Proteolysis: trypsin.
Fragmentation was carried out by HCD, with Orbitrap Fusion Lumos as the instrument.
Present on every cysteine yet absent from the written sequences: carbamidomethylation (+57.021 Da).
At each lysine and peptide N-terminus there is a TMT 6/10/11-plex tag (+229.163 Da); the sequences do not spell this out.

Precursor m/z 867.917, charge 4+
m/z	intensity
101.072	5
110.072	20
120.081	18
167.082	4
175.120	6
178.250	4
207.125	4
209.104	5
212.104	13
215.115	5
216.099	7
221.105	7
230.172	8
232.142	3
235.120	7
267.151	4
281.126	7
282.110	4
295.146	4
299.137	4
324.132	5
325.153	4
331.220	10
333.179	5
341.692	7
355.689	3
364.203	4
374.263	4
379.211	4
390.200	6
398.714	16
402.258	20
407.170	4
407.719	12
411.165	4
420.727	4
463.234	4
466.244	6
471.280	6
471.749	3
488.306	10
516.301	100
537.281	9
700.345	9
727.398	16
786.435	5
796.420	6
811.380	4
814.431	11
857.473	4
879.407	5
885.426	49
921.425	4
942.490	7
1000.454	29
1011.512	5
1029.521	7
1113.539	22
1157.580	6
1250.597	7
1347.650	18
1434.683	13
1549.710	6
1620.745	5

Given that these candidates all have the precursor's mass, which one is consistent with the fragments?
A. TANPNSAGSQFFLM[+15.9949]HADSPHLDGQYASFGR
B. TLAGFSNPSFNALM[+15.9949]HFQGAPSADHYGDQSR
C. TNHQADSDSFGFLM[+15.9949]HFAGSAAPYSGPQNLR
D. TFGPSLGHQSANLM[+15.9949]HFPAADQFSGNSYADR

Answer: A

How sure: 99%
Fragment ions: 516.301 [b3+], 885.426 [y8+], 1000.454 [y9+], 1113.539 [y10+], 402.258 [b2+], 110.072 [imm. H], 1347.650 [y12+], 120.081 [imm. F], 727.398 [b5+], 212.104 [int NP], 1434.683 [y13+], 814.431 [b6+], 488.306 [a3+], 331.220 [b1+], 537.281 [y5+], 700.345 [y6+], 230.172 [cleaved tag], 942.490 [b8+], 1250.597 [y11+], 281.126 [int PNS-H2O], 235.120 [int PH], 1029.521 [b9+], 216.099 [int SQ], 1157.580 [b10+], 1549.710 [y14+], 796.420 [b6-H2O+], 175.120 [y1+], 466.244 [y4+], 1620.745 [y15+], 324.132 [int HAD], 786.435 [a6+], 879.407 [y16++], 209.104 [int HA], 1011.512 [b9-H2O+], 215.115 [y2-NH3+], 101.072 [imm. Q], 411.165 [int HADS], 267.151 [int FF-CO], 463.234 [int PHLD], 811.380 [y7-NH3+], 374.263 [a2+], 299.137 [int PNS], 379.211 [y3+], 295.146 [int FF], 207.125 [int PH-CO], 232.142 [y2+]